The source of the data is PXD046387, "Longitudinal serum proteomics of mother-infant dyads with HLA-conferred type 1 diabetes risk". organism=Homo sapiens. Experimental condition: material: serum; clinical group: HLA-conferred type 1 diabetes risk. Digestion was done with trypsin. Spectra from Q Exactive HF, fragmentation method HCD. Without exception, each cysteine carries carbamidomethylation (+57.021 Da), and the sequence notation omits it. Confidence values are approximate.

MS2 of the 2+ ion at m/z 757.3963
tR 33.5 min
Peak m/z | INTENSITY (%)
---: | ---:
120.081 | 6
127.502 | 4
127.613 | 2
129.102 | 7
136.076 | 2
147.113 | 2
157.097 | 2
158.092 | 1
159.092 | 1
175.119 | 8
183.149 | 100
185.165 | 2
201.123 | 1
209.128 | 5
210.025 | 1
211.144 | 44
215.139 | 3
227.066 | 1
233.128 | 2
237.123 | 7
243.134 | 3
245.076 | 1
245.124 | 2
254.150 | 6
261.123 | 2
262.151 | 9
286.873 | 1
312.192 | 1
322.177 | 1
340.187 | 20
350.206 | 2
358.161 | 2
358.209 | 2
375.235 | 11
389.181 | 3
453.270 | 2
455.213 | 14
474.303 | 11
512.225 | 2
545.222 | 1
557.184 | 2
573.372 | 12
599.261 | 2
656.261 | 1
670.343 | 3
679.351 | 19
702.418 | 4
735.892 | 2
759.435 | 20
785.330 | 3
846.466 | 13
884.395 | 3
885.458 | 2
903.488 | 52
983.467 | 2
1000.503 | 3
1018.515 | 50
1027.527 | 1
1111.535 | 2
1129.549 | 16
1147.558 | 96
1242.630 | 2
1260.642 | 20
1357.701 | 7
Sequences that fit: {"(+43.01)-IPIEDGSGEVVLSR": "80%"}
Observed mass: 1512.778 Da
Peak annotations:
* 129.10 = a(1)
* 157.10 = b(1)
* 158.09 = y(1)-NH3
* 175.12 = y(1)
* 183.15 = internal-PI-CO
* 201.12 = internal-LS
* 211.14 = internal-PI
* 215.14 = internal-IE-CO
* 227.07 = internal-ED-H2O
* 243.13 = internal-IE
* 245.08 = internal-ED
* 245.12 = y(2)-NH3
* 254.15 = b(2)
* 262.15 = y(2)
* 322.18 = internal-PIE-H2O
* 340.19 = internal-PIE
* 358.16 = internal-IED
* 358.21 = y(3)-NH3
* 375.24 = y(3)
* 455.21 = internal-PIED
* 474.30 = y(4)
* 573.37 = y(5)
* 670.34 = y(13)-H2O^2
* 679.35 = y(13)^2
* 702.42 = y(6)
* 759.44 = y(7)
* 846.47 = y(8)
* 903.49 = y(9)
* 1000.50 = y(10)-H2O
* 1018.52 = y(10)
* 1129.55 = y(11)-H2O
* 1147.56 = y(11)
* 1242.63 = y(12)-H2O
* 1260.64 = y(12)
* 1357.70 = y(13)